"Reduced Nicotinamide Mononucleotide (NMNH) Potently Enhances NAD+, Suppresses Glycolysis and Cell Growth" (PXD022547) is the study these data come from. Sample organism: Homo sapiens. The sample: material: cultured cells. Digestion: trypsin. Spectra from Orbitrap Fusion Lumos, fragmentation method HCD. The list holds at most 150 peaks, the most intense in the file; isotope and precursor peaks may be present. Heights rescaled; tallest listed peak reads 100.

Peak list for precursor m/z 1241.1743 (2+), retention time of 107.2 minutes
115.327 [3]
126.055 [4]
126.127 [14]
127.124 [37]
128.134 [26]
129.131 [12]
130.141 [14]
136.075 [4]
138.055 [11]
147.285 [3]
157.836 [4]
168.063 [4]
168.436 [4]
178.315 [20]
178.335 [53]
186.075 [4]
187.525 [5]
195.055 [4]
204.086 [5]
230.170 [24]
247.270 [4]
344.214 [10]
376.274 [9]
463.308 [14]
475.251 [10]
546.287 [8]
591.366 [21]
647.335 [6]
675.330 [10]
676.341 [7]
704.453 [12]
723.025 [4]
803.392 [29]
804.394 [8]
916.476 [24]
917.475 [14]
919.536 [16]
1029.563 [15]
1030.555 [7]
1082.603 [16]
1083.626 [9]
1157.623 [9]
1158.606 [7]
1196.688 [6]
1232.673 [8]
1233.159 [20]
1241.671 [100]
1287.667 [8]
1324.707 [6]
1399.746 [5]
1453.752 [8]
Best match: [TMT6plex]-NMAEQIIQEIYSQIQSK[TMT6plex]
ID confidence: 99%
Precursor mass error: -0.4 ppm | Bonds covered: 14 of 16 | Neutral mass: 2480.334 Da | Order not shown by the fragments: E9-I10, S12-Q13
Matched peaks:
126.127  reporter ion
127.124  reporter ion
128.134  reporter ion
129.131  reporter ion
130.141  reporter ion
136.075  imm Y
230.170  cleaved tag
344.214  b1
376.274  y1
463.308  y2
475.251  b2
546.287  b3
591.366  y3
647.335  a4
675.330  b4
704.453  y4
803.392  b5
804.394  b5 isotope
916.476  b6
917.475  b6 isotope
919.536  y6
1029.563  b7
1082.603  y7
1157.623  b8
1232.673  p-NH3++
1324.707  y9
1399.746  b10